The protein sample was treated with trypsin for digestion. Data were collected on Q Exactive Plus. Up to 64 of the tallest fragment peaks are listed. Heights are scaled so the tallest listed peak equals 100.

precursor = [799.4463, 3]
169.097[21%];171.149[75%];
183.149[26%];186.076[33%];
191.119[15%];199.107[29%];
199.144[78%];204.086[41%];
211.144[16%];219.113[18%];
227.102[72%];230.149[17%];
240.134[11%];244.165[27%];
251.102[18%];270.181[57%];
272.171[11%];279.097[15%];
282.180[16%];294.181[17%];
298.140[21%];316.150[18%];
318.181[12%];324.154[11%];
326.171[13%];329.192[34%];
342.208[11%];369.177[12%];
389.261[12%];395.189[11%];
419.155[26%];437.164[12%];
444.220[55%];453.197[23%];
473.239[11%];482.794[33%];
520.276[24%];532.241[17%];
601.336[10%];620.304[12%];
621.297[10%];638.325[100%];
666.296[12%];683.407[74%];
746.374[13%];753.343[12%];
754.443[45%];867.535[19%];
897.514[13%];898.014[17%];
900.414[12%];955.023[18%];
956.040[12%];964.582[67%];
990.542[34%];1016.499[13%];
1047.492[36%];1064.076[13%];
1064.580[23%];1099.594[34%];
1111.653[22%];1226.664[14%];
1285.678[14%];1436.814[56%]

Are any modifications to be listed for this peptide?
Nope.

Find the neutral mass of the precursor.
Taking the proton mass 1.00728 off the m/z and then multiplying by 3 gives 2395.317 Da.

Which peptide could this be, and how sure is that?
VVAFADGATKPIDFPIAPAVATPK [almost certain]

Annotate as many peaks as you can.
y(2)+ +PK 244.165
y(7)+ 683.407
y(7)++ 342.208
y(8)+ +A 754.443
y(9)+ +I 867.535
y(10)+ +P 964.582
y(10)++ 482.794
y(11)+ +F 1111.653
y(14)+ +PID 1436.814
y(18)++ 897.514
y(19)++ +D 955.023
y(20)++ +A 990.542
y(21)++ +F 1064.076
y(22)++ +A 1099.594
b(2)+ +VV 199.144
b(3)+ +A 270.181
b(13)+ 1285.678
b(11)-H2O++ 520.276
a(2)+ 171.149
int(AP) 169.097
int(PI-CO) 183.149
int(AF-CO) 191.119
int(TP) 199.107
int(PI) 211.144
int(AF) 219.113
int(TK) 230.149
int(APA) 240.134
int(PIA) 282.180
int(VAF) 318.181
int(PID) 326.171
int(PIDF) 473.239
y(18)++ M+1 898.014
y(21)++ M+1 1064.580

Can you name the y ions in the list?
y2, y7, y8, y9, y10, y11, y14, y18, y19, y20, y21 and y22.

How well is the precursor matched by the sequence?
Expected m/z 799.4457; deviation +0.8 ppm.

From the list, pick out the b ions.
b2, b3 and b13.